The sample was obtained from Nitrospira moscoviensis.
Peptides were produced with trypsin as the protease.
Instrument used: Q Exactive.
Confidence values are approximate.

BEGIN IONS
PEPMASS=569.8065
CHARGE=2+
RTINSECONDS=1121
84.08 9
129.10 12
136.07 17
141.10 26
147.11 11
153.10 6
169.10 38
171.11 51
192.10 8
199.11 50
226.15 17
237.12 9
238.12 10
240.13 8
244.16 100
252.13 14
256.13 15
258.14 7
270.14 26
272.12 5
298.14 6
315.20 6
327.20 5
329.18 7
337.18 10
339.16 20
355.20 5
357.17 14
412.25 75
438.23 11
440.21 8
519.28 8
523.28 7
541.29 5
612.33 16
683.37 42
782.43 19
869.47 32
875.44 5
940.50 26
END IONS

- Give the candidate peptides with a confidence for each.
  {"TPASVAAEPAPK": 0.99}

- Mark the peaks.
  84.08 is imm(K-NH3), 129.10 is y1-H2O, 141.10 is internal-PA-CO, 147.11 is y1, 169.10 is internal-PA, 171.11 is a2, 199.11 is b2, 226.15 is y2-H2O, 238.12 is internal-PAS-H2O, 240.13 is internal-ASV-H2O, 244.16 is y2, 252.13 is b3-H2O, 256.13 is internal-PAS, 258.14 is internal-ASV, 270.14 is b3, 272.12 is internal-AAE, 298.14 is internal-AEP, 315.20 is y3, 329.18 is a4, 339.16 is b4-H2O, 355.20 is internal-PASV, 357.17 is b4, 412.25 is y4, 438.23 is b5-H2O, 519.28 is y11++, 523.28 is y5-H2O, 541.29 is y5, 612.33 is y6, 683.37 is y7, 782.43 is y8, 869.47 is y9, 940.50 is y10